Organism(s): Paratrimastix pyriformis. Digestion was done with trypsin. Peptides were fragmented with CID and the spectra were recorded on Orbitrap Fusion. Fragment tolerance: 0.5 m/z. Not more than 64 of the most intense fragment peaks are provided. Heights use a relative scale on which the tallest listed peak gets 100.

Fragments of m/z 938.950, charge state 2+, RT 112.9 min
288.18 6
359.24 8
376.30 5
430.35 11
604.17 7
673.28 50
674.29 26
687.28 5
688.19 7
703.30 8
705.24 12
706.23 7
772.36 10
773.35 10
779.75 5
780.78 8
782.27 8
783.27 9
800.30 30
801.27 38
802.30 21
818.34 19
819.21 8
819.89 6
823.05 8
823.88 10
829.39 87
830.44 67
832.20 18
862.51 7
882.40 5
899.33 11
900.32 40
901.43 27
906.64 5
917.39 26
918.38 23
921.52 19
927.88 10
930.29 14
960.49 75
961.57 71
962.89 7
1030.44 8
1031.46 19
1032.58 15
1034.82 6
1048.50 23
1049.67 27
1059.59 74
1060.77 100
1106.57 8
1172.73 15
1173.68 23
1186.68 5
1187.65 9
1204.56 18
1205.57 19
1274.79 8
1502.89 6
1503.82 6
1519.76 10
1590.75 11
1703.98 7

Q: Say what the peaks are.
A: 288.18: y_2, 359.24: y_3, 430.35: y_4, 673.28: y_6, 772.36: y_7, 829.39: y_8, 960.49: y_9, 1059.59: y_10, 1172.73: y_11, 1502.89: y_14, 832.20: y_15++, 604.17: b_5, 705.24: b_6, 818.34: b_7, 917.39: b_8, 1048.50: b_9, 1204.56: b_11, 823.05: y_15-H2O++, 687.28: b_6-H2O, 688.19: b_6-NH3, 800.30: b_7-H2O, 801.27: b_7-NH3, 899.33: b_8-H2O, 900.32: b_8-NH3, 1030.44: b_9-H2O, 1031.46: b_9-NH3, 674.29: y_6 13C, 706.23: b_6 13C, 802.30: b_7-NH3 13C, 819.21: b_7 13C, 901.43: b_8-NH3 13C, 1032.58: b_9-NH3 13C, 1503.82: y_14 13C

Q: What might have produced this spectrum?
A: DVC[Carbamidomethyl]DNTIVMGVNEAALR
Conf.: firm, 99%

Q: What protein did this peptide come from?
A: Glyceraldehyde-3-phosphate dehydrogenase (GAPDH3, A0SNX1), residues 140 to 156.